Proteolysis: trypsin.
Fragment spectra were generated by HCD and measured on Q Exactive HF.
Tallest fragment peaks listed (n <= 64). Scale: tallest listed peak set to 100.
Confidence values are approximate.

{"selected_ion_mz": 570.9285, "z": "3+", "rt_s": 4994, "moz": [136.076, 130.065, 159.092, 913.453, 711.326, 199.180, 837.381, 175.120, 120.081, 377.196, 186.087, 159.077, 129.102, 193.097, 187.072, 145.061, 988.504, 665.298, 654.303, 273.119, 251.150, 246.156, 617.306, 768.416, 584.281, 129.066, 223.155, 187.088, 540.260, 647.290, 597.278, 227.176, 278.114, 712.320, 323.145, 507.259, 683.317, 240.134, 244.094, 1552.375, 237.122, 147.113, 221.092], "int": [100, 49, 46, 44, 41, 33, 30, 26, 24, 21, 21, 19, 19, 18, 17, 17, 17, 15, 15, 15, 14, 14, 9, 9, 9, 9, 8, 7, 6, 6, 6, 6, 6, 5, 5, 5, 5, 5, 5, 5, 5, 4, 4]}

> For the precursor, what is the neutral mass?
Take the m/z, subtract 1.00728, multiply what remains by 3, and you get 1709.764 Da.

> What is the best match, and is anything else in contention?
FSRPEYGYGGGYMAR
Reliability: 99%

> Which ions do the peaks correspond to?
120.081 imm. F; 136.076 imm. Y; 175.120 y1+; 246.156 y2+; 278.114 internal-GYG; 377.196 y3+; 540.260 y4+; 597.278 y5+; 617.306 b5+; 654.303 y6+; 711.326 y7+; 837.381 b7+

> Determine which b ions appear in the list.
b5 and b7.

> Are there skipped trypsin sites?
No site was missed.